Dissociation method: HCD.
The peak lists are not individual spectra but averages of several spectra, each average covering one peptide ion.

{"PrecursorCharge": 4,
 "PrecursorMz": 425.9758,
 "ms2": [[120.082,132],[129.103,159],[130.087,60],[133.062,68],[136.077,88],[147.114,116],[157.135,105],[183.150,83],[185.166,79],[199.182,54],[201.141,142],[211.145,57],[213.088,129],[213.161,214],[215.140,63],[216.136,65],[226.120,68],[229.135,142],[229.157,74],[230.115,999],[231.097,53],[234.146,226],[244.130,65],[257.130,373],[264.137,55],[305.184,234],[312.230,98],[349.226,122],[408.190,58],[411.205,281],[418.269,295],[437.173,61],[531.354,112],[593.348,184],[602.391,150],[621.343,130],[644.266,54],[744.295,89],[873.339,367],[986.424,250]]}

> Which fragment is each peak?
129.10 -> y1-H2O; 130.09 -> y1-NH3; 147.11 -> y1; 216.14 -> y2-H2O; 234.15 -> y2; 305.18 -> y3; 418.27 -> y4; 437.17 -> b8++; 531.35 -> y5; 602.39 -> y6; 621.34 -> y12-NH3++; 744.30 -> b7; 873.34 -> b8; 986.42 -> b9

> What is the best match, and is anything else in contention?
NDGRDADELLAILASK (99%)

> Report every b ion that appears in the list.
b7, b8 and b9.

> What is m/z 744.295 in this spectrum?
The peak at m/z 744.295 belongs to b7, i.e. the first 7 residues (NDGRDAD), charge 1+.

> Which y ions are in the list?
y1, y2, y3, y4, y5 and y6.

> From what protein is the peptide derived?
Trehalose-6-phosphate hydrolase (treC, P28904), residues 393 to 408.